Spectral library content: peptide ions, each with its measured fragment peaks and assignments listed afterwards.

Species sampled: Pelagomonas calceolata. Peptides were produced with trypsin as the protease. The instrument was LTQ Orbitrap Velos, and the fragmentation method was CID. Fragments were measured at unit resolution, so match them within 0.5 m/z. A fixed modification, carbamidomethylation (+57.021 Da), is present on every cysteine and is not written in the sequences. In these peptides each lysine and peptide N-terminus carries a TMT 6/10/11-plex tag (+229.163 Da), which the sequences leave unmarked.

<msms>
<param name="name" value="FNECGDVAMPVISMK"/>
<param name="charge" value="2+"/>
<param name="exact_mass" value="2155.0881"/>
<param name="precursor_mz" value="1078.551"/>
<productMz>376.2 377.1 491.2 507.3 592.3 593.3 594.4 595.4 620.3 621.3 707.4 708.5 752.4 780.4 902.6 903.6 904.6 905.6 935.5 951.5 952.4 953.4 954.4 999.7 1000.6 1033.3 1034.6 1035.6 1036.6 1051.5 1052.5 1105.7 1106.7 1107.7 1122.5 1123.6 1124.7 1204.7 1205.7 1206.7 1207.6 1253.6 1254.6 1255.6 1256.8 1376.9 1377.8 1449.7 1450.8 1451.7 1536.8 1537.9 1538.9 1562.8 1563.8 1564.8 1651.0 1665.8 1780.9 1782.0 1927.8 1998.0 1998.9 1999.9</productMz>
<i>14 6 8 10 7 4 42 11 17 5 20 7 5 9 5 94 45 13 4 5 100 48 14 4 5 6 29 12 6 25 5 26 17 6 51 30 10 42 31 11 5 67 35 13 5 7 6 16 10 6 10 7 4 14 13 6 4 4 7 7 5 7 19 17</i>
<ann>"y1" "" "b2" "y2" "a3" "" "y3" "y3 isotope" "b3" "b3 isotope" "y4" "y4 isotope" "a4" "b4" "" "y6" "y6 isotope" "" "b6-NH3" "" "b6" "b6 isotope" "" "" "" "" "y7" "y7 isotope" "" "b7" "b7 isotope" "y8" "y8 isotope" "" "b8" "b8 isotope" "" "y9" "y9 isotope" "" "" "b9" "b9 isotope" "" "" "y11" "y11 isotope" "b11" "b11 isotope" "" "y12" "y12 isotope" "" "b12" "b12 isotope" "" "" "y13" "b14" "b14 isotope" "" "" "" ""</ann>
</msms>
How sure: 99%